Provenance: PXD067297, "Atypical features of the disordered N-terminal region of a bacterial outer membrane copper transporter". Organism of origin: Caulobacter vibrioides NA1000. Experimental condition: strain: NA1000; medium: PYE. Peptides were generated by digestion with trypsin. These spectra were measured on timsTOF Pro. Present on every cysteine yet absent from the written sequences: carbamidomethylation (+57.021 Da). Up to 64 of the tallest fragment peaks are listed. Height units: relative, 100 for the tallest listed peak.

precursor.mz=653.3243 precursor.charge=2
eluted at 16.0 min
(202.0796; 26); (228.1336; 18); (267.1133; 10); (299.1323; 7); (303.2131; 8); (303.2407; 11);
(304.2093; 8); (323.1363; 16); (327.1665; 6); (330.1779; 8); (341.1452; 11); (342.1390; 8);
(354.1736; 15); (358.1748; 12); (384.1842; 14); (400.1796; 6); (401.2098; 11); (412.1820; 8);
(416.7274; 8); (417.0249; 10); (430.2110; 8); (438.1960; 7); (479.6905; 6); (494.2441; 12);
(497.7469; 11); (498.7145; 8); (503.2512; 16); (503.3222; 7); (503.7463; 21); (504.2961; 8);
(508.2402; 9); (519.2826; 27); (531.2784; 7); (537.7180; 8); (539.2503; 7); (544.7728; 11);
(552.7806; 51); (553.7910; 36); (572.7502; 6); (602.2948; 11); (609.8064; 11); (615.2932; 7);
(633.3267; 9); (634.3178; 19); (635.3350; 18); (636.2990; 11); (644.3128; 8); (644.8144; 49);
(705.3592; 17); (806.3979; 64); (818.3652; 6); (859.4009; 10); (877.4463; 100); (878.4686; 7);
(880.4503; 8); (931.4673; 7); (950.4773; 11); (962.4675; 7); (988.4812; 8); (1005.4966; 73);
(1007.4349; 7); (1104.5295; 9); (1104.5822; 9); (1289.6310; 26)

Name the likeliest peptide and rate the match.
{"SNVGAATADTDKR": 0.99}

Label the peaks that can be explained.
* 877.4463 = y8
* 1005.4966 = y10
* 806.3979 = y7
* 552.7806 = y11++
* 644.8144 = p-NH3++
* 519.2826 = y4
* 202.0796 = b2
* 634.3178 = y5
* 228.1336 = internal-VGA
* 705.3592 = y6
* 503.2512 = y10++
* 494.2441 = y10-H2O++
* 358.1748 = b4
* 341.1452 = b4-NH3
* 609.8064 = y12++
* 401.2098 = y3-NH3
* 1104.5822 = y11
* 644.3128 = p-H2O++
* 330.1779 = a4
* 430.2110 = y8-H2O++
* 303.2131 = y2
* 412.1820 = b5-NH3
* 988.4812 = y10-NH3